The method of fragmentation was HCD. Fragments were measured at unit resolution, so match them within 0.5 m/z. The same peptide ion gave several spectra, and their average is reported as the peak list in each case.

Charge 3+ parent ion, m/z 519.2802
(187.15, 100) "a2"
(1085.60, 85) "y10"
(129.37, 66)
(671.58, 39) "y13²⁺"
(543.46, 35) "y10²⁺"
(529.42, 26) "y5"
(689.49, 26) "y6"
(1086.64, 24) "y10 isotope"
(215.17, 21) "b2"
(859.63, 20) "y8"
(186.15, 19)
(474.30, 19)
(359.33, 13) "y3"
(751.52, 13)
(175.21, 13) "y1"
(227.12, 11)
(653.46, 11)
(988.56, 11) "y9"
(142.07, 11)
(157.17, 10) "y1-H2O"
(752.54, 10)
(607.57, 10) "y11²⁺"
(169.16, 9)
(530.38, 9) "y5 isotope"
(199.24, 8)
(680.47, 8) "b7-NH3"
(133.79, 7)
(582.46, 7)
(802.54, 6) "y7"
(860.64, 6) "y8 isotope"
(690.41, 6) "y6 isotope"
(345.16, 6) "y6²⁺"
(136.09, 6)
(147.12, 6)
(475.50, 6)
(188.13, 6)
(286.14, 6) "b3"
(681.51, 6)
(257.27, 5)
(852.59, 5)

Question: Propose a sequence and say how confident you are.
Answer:
* DVAGKPEGLC(cam)GIAIR (99%)

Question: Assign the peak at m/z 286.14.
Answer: m/z 286.14 represents b3, namely the first 3 residues (DVA), charge 1+.

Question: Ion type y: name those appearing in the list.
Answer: y1, y3, y5, y6, y7, y8, y9, y10, y11 and y13.